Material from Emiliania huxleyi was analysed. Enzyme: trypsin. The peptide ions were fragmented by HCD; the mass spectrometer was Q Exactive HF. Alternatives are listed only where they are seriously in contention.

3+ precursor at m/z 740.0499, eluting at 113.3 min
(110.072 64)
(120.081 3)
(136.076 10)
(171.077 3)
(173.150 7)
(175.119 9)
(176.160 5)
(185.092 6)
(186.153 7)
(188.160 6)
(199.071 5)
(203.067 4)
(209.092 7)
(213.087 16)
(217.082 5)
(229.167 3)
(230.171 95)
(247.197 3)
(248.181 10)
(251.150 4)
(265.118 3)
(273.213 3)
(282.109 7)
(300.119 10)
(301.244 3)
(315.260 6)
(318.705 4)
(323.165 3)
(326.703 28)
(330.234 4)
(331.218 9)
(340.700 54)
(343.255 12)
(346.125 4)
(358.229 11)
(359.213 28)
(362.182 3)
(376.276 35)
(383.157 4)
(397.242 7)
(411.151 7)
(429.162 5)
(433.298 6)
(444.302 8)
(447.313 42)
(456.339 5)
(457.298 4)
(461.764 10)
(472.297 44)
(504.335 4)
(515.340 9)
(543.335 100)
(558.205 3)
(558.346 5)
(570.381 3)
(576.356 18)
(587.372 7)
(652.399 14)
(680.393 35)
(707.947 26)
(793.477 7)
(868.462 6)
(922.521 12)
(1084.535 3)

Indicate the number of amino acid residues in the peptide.
The peptide is 15 residues long.

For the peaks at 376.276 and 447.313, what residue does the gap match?
The observed gap, 71.037, agrees with the residue mass of alanine (A), 71.037.

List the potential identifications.
(+229.16)-ELAHLEPDSEEYEAK(+229.16) (0.99)

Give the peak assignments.
b3 = 543.34, tag ion = 230.17, H immonium = 110.07, b4^2+ = 340.70, b2 = 472.30, y2 = 447.31, y1 = 376.28, b4 = 680.39, b1 = 359.21, y3 = 576.36, internal-PD = 213.09, a4 = 652.40, b6 = 922.52, Y immonium = 136.08, internal-PDS = 300.12, b6^2+ = 461.76, a1 = 331.22, a3 = 515.34, a2 = 444.30, b5 = 793.48, b5^2+ = 397.24, internal-PDS-H2O = 282.11, internal-PD-CO = 185.09, y5 = 868.46, y3-H2O = 558.35, internal-SE-H2O = 199.07, internal-SE = 217.08, internal-EPDS = 429.16, internal-DS = 203.07, internal-HL = 251.15, internal-SEE = 346.13, y7 = 1084.54, internal-PDSEE = 558.21

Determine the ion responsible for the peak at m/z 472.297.
m/z 472.297: b2, the first 2 residues (EL), charge 1+.

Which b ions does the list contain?
b1, b2, b3, b4, b5 and b6.